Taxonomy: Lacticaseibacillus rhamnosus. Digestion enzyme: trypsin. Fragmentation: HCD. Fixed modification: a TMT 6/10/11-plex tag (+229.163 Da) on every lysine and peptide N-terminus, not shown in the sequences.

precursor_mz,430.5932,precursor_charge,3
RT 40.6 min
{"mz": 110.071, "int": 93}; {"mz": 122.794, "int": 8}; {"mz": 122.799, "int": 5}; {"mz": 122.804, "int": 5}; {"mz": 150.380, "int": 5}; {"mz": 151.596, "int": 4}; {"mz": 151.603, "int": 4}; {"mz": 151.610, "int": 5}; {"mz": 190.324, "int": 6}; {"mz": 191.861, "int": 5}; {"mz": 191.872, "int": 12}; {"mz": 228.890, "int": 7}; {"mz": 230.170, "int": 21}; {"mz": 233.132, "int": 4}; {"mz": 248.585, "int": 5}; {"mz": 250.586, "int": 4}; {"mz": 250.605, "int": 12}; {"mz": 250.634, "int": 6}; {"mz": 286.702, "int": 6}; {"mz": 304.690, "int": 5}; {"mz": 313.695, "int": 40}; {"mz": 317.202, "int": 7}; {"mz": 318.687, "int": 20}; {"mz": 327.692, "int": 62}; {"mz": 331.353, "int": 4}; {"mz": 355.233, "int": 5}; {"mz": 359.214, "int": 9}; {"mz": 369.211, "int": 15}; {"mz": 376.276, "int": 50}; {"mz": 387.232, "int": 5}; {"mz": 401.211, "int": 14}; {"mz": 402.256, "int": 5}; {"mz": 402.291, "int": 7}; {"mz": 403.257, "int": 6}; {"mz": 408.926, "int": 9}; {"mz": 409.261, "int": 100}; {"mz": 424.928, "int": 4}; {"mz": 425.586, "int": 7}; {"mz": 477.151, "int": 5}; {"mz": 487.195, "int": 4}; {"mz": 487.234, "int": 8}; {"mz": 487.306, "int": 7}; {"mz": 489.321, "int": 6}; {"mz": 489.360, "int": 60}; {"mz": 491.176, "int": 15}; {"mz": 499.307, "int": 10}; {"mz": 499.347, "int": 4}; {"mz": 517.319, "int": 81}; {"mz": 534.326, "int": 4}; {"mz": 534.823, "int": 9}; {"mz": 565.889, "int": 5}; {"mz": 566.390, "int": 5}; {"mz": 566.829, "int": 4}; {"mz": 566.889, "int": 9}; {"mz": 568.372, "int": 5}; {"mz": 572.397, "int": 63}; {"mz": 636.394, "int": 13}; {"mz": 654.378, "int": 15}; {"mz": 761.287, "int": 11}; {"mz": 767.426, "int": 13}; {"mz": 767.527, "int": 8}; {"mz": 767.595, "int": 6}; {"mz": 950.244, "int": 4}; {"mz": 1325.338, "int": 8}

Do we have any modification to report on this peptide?
Yes. On the peptide: oxidation on M5.

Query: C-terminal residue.
Lysine (K)

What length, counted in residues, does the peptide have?
7 residues.

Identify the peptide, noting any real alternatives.
SLSHM(ox)LK [high, 98%]

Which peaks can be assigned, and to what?
mz,ion
376.276,y1
489.360,y2
636.394,y3
387.232,y4²⁺
317.202,b1
517.319,b3
654.378,b4
327.692,b4²⁺
401.211,b5²⁺
572.397,y3-CH4SO
355.233,y4-CH4SO²⁺
499.307,b3-H2O
318.687,b4-H2O²⁺
402.291,a2
489.321,a3
409.261,prec-CH4SO³⁺
110.071,imm H
230.170,intact tag

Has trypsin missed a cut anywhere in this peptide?
There are none.